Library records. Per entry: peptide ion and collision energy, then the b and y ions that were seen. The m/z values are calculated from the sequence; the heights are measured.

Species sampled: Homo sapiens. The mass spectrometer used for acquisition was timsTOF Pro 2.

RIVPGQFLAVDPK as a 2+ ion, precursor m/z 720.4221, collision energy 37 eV
1. 244.166 / 81 (y2)
2. 369.261 / 100 (b3)
3. 789.451 / 73 (y7)
4. 798.462 / 64 (b7)
5. 911.546 / 54 (b8)
6. 982.583 / 37 (b9)
7. 1081.652 / 48 (b10)
8. 1196.679 / 37 (b11)

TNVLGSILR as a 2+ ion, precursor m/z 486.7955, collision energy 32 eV
1. 216.098 / 100 (b2)
2. 488.319 / 62 (y4)
3. 545.341 / 83 (y5)
4. 658.425 / 40 (y6)
5. 757.493 / 52 (y7)
6. 871.536 / 39 (y8)

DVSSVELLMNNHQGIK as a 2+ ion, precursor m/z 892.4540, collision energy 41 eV
1. 302.135 / 100 (b3)
2. 317.218 / 60 (y3)
3. 389.167 / 17 (b4)
4. 445.277 / 39 (y4)
5. 488.235 / 18 (b5)
6. 582.336 / 58 (y5)
7. 617.278 / 30 (b6)
8. 730.362 / 39 (b7)
9. 810.422 / 75 (y7)
10. 843.446 / 16 (b8)
11. 941.462 / 17 (y8)
12. 974.486 / 51 (b9)
13. 1054.546 / 37 (y9)
14. 1167.630 / 18 (y10)
15. 1296.673 / 45 (y11)
16. 1467.690 / 29 (b13)

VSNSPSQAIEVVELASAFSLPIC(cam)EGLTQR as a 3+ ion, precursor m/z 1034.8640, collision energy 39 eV
1. 517.309 / 56 (y4)
2. 537.274 / 62 (y9 2+)
3. 574.331 / 59 (y5)
4. 703.373 / 43 (y6)
5. 710.866 / 10 (y12 2+)
6. 863.404 / 100 (y7)
7. 884.447 / 43 (b9)
8. 1013.490 / 68 (b10)
9. 1073.541 / 99 (y9)
10. 1112.558 / 52 (b11)
11. 1186.625 / 58 (y10)
12. 1211.627 / 38 (b12)
13. 1340.669 / 38 (b13)
14. 1420.725 / 10 (y12)

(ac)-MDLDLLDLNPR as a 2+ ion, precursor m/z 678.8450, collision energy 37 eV
1. 272.172 / 54 (y2)
2. 289.085 / 38 (b2)
3. 386.215 / 33 (y3)
4. 402.169 / 61 (b3)
5. 499.299 / 58 (y4)
6. 517.196 / 77 (b4)
7. 614.326 / 38 (y5)
8. 630.280 / 72 (b5)
9. 727.410 / 66 (y6)
10. 840.494 / 100 (y7)
11. 955.521 / 50 (y8)
12. 1068.605 / 24 (y9)
13. 1183.632 / 16 (y10)

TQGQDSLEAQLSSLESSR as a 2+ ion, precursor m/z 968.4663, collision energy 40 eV
1. 478.226 / 100 (y4)
2. 678.342 / 27 (y6)
3. 730.337 / 78 (b7)
4. 765.374 / 90 (y7)
5. 878.458 / 81 (y8)
6. 1006.516 / 76 (y9)
7. 1058.475 / 49 (b10)
8. 1077.553 / 43 (y10)
9. 1171.559 / 70 (b11)
10. 1206.596 / 37 (y11)
11. 1319.680 / 46 (y12)

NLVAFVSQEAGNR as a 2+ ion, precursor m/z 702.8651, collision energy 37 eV
1. 228.134 / 18 (b2)
2. 327.203 / 89 (b3)
3. 398.240 / 73 (b4)
4. 417.220 / 74 (y4)
5. 545.308 / 71 (b5)
6. 546.263 / 73 (y5)
7. 674.322 / 18 (y6)
8. 761.354 / 100 (y7)
9. 860.422 / 38 (y8)
10. 1007.490 / 38 (y9)
11. 1078.528 / 71 (y10)
12. 1177.596 / 27 (y11)

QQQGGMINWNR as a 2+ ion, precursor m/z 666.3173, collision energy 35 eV
1. 289.162 / 54 (y2)
2. 385.183 / 64 (b3)
3. 475.241 / 26 (y3)
4. 589.284 / 37 (y4)
5. 702.368 / 53 (y5)
6. 833.409 / 100 (y6)
7. 890.430 / 26 (y7)
8. 947.452 / 79 (y8)
9. 1075.510 / 34 (y9)

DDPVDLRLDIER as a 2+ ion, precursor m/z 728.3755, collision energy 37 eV
1. 304.162 / 88 (y2)
2. 417.246 / 66 (y3)
3. 427.182 / 100 (b4)
4. 645.357 / 44 (y5)
5. 924.479 / 49 (b8)
6. 1039.505 / 46 (b9)

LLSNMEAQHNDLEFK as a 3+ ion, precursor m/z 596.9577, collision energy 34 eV
1. 294.181 / 85 (y2)
2. 423.224 / 43 (y3)
3. 512.748 / 86 (b9 2+)
4. 536.308 / 72 (y4)
5. 551.270 / 72 (y9 2+)
6. 615.791 / 49 (y10 2+)
7. 651.335 / 76 (y5)
8. 681.311 / 44 (y11 2+)
9. 738.333 / 100 (y12 2+)
10. 765.378 / 43 (y6)
11. 781.849 / 51 (y13 2+)
12. 902.437 / 46 (y7)
13. 1101.532 / 81 (y9)
14. 1230.575 / 51 (y10)
15. 1361.615 / 45 (y11)

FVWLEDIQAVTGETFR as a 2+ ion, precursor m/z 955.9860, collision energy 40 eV
1. 423.235 / 38 (y3)
2. 433.223 / 71 (b3)
3. 546.307 / 10 (b4)
4. 609.299 / 84 (y5)
5. 675.350 / 12 (b5)
6. 710.347 / 71 (y6)
7. 809.415 / 100 (y7)
8. 880.452 / 10 (y8)
9. 1008.511 / 42 (y9)
10. 1102.557 / 51 (b9)
11. 1121.595 / 28 (y10)
12. 1236.622 / 40 (y11)